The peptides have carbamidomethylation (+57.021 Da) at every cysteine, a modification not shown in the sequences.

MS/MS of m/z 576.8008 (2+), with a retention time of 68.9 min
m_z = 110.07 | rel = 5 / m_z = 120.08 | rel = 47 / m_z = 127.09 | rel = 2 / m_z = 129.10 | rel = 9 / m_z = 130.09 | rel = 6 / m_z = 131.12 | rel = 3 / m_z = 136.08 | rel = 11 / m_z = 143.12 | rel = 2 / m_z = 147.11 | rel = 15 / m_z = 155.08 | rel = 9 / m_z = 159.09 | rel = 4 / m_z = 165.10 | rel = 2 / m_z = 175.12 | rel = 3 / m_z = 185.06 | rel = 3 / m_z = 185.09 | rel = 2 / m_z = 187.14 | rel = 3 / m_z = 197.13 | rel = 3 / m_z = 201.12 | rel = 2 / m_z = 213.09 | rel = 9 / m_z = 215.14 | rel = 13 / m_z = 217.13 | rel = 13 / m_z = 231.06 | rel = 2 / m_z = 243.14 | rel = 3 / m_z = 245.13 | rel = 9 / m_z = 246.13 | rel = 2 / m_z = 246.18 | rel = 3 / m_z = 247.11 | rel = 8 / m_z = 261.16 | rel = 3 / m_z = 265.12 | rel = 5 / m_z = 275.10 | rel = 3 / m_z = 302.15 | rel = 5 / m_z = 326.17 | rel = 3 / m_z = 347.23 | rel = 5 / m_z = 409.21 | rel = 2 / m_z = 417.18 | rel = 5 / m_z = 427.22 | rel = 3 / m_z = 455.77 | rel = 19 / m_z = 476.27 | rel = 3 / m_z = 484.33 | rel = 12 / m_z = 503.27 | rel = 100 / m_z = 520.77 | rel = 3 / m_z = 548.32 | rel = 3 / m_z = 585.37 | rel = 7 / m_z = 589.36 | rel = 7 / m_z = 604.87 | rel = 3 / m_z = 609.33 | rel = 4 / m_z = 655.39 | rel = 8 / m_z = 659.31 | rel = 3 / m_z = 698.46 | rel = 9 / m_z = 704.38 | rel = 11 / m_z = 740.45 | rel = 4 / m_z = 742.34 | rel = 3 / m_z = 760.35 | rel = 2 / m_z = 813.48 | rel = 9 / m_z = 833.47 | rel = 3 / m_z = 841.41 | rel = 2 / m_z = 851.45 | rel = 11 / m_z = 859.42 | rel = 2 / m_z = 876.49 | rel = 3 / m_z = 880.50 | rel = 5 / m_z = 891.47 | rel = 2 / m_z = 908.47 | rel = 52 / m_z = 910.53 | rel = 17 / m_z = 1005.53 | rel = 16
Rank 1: FPGFDLETVK - 0.99
PTMs: none
Elemental formula: C55H81N11O16
Theoretical neutral mass: 1151.5863 Da
Mass error: +0.7 ppm
Intensity explained: 63%
Organism: Mus musculus
Peptide ends: one end was not made by the enzyme
Order not shown by the fragments: none
Fragment annotation: 147.11 y1; 246.18 y2; 347.23 y3; 476.27 y4; 589.36 y5; 704.38 y6; 851.45 y7; 908.47 y8; 1005.53 y9; 503.27 y9++; 245.13 b2; 302.15 b3; 129.10 y1-H2O; 130.09 y1-NH3; 217.13 a2; 127.09 int PG-CO; 155.08 int PG; 201.12 int TV; 215.14 int LE-CO; 243.14 int LE; 417.18 int PGFD; 659.31 int PGFDLE; 120.08 immonium F

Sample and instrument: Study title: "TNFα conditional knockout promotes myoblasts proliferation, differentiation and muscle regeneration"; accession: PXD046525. The sample was sourced from Mus musculus. Conditions of this sample: material: primary myoblasts; genotype: floxed control (Tnf flox); time: 2 days differentiation; extract: cytoplasmic protein fraction. The digest was prepared with trypsin. Recorded with HCD fragmentation (instrument: Orbitrap Exploris 480).